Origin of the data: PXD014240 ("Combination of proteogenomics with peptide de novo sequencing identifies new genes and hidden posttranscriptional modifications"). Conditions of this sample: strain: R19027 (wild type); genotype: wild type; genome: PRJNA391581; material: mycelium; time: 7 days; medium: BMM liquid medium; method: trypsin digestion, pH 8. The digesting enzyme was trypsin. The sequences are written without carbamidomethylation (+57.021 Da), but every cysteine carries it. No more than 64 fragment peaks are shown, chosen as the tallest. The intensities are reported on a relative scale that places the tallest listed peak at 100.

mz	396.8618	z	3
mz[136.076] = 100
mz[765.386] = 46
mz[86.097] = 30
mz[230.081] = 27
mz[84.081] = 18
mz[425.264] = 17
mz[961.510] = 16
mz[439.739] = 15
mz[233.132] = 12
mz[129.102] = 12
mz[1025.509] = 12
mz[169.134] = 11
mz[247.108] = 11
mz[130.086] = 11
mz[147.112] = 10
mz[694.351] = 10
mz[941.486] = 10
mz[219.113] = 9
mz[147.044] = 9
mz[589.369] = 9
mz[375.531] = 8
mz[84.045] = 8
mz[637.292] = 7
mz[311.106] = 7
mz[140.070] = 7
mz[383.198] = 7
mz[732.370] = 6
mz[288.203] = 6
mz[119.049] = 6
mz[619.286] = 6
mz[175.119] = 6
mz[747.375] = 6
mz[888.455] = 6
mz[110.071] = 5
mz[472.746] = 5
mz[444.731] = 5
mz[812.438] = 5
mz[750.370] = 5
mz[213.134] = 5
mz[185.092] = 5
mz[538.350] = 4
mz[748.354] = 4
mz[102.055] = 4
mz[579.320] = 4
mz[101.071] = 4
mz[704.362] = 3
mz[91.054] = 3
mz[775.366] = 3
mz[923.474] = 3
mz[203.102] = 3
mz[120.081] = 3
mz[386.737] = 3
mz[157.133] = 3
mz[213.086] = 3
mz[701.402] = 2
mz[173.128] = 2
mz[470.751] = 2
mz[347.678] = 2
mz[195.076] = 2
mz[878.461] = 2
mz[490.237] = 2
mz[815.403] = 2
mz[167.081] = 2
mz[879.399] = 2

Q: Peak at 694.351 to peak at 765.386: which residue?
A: Taking the difference yields 71.035, in agreement with alanine (A), residue mass 71.037.

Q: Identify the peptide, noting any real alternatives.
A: YM[Oxidation]IADRFEK (firm)

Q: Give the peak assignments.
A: 84.045: imm. E-H2O, 84.081: imm. K-NH3, 86.097: imm. L/I, 102.055: imm. E, 120.081: imm. F, 129.102: y1-H2O, 130.086: y1-NH3, 136.076: imm. Y, 147.112: y1, 247.108: b2-CH4SO, 311.106: b2, 347.678: y5^2, 375.531: p-CH4SO^3, 383.198: y6^2, 439.739: y7^2, 490.237: internal-ADRF, 579.320: y4, 694.351: y5, 747.375: y6-H2O, 748.354: b6-H2O, 765.386: y6, 878.461: y7, 961.510: y8-CH4SO, 1025.509: y8

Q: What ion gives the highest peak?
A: The peak at m/z 136.076 is the ion imm. Y, which here means the immonium ion of tyrosine.

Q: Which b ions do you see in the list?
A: b2.

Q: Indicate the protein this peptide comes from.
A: Protein phosphatase PP2A regulatory subunit A (SMACR_01919, A0A8S8ZHQ9), residues 264 to 272.